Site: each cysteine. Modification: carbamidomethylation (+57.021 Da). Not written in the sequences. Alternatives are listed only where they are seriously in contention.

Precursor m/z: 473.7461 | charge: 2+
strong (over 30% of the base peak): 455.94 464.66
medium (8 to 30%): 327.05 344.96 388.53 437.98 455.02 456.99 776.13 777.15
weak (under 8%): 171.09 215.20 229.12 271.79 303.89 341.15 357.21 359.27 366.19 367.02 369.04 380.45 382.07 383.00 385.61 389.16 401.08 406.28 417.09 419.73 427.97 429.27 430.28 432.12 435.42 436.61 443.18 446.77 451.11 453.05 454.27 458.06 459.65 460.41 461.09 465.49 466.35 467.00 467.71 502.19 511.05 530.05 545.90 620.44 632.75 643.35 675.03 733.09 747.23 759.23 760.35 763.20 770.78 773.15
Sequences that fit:
  AVTEELER [95%]
PTMs: none
Precursor mass error: +1.0 ppm
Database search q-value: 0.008
Source protein: Ferredoxin--nitrite reductase, chloroplastic (KP509_19G051000, A0A8T2SM98)
Protein positions: 532-539
Neutral mass: 945.478 Da
Order taken from the database: T3-E4, E7-R8
Annotation: y2 303.89; y3 417.09; y6 776.13; y6²⁺ 388.53; y7²⁺ 437.98; b2 171.09; b4 401.08; b5 530.05; y6-NH3 759.23; prec-H2O²⁺ 464.66; y6 M+1 777.15

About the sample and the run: Taxonomy: Ceratopteris richardii. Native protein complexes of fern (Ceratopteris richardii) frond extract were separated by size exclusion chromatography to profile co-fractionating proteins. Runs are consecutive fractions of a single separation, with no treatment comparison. Sample details: run type: fraction series; material: frond extract; extract: native extract, size exclusion chromatography. Peptides were produced with trypsin as the protease. The mass spectrometer used for acquisition was Orbitrap Fusion. The fragment scans are low resolution (about ±0.5 m/z).